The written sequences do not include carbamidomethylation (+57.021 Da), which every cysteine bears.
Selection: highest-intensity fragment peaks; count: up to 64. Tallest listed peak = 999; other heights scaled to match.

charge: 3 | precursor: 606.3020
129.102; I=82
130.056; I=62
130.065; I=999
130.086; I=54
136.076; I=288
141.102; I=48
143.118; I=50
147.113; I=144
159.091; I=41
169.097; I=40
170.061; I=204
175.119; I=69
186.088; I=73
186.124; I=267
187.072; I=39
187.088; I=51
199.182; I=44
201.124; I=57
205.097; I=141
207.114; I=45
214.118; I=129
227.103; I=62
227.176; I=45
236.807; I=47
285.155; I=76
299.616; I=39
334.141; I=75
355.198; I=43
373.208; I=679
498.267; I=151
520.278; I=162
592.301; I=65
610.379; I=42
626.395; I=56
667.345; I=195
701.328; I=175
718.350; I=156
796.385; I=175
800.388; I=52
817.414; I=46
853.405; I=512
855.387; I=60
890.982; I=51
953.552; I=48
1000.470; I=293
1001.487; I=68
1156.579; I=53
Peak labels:
| m/z | ion |
|---|---|
| 129.102 | y1-H2O |
| 130.086 | y1-NH3 |
| 136.076 | imm. Y |
| 147.113 | y1 |
| 186.088 | internal GQ |
| 186.124 | a2 |
| 187.072 | internal GE |
| 205.097 | internal FG |
| 214.118 | b2 |
| 227.103 | internal PE |
| 285.155 | internal VGQ |
| 334.141 | internal FGE |
| 355.198 | y3-H2O |
| 373.208 | y3 |
| 498.267 | b5 |
| 520.278 | y4 |
| 667.345 | y5 |
| 701.328 | b7-NH3 |
| 718.350 | b7 |
| 796.385 | y6 |
| 800.388 | b8-NH3 |
| 817.414 | b8 |
| 853.405 | y7 |
| 1000.470 | y8 |
| 1156.579 | y10 |
Match: NVGQVYGVFGEFFPEK, high
Elemental formula: C87H121N19O24
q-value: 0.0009
Observed mass: 1815.884 Da
Residues the ladder does not order: N1-V2, G3-V5, P14-E15

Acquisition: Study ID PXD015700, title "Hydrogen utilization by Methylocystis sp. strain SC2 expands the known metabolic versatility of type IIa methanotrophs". Sample species: Methylocystis hydrogenophila. Recorded for this sample: strain: SC2; material: cells. The protease here was trypsin. Source instrument: Q Exactive.